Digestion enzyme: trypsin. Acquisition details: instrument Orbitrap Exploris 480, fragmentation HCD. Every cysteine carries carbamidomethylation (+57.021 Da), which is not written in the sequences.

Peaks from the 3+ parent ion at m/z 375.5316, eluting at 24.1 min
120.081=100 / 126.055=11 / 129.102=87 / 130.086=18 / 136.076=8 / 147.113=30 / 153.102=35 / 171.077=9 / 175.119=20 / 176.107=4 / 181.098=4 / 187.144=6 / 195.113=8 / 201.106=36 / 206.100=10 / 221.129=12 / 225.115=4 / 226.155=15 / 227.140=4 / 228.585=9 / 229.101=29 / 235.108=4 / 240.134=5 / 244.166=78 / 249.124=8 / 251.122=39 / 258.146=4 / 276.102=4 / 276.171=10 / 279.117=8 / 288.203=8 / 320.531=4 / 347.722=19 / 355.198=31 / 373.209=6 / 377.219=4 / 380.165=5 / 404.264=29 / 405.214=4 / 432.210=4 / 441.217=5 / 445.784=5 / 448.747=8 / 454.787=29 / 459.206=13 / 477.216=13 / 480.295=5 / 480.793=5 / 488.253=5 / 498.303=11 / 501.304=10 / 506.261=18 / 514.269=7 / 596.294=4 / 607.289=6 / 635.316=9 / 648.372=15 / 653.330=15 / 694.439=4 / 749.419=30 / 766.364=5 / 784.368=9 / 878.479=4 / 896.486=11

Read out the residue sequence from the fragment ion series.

With m/z 375.5316 and charge 3+, the precursor has a neutral mass of 1123.573 Da.

y ladder from the C-terminus, baseline water + proton = 19.018:
y1 147.113: +128.095 = K
y2 244.166: +97.053 = P
y3 373.209: +129.043 = E
y4 501.304: +128.095 = K
y5 648.372: +147.068 = F
y6 749.419: +101.047 = T
y7 896.486: +147.067 = F
Whole peptide (MH+) minus the last y ion: 228.09 = a gap, perhaps D + L/I, or E + V, or M + P, or N + N

b ions in order from the N-terminus, measured from a proton (1.007):
b2 229.101: +228.094 = a gap, perhaps D + L/I, or E + V, or M + P, or N + N
b4 477.216: +248.115 = a gap, perhaps F + T

From these steps alone: [gap 228.094]FTFKEPK.

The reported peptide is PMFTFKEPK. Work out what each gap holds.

228.094: PM, 228.093 by calculation
The whole peptide comes to 1123.574 Da, against 1123.573 measured.

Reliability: 99%
Fragment ions:
Imm-F: 120.081
y1-H2O: 129.102
y1-NH3: 130.086
y1: 147.113
a2: 201.106
int(FT-CO): 221.129
y2-H2O: 226.155
y2-NH3: 227.140
b2: 229.101
int(KE-H2O): 240.134
y2: 244.166
int(FT): 249.124
int(MF-CO): 251.122
int(KE): 258.146
int(FK): 276.171
int(MF): 279.117
y3-H2O: 355.198
y3: 373.209
int(TFK): 377.219
int(MFT): 380.165
int(FKE): 405.214
b7-H2O 2+: 432.210
b7 2+: 441.217
y7 2+: 448.747
b4-H2O: 459.206
b4: 477.216
y4: 501.304
int(TFKE): 506.261
y8 2+: 514.269
y5: 648.372
y6: 749.419
y7-H2O: 878.479
y7: 896.486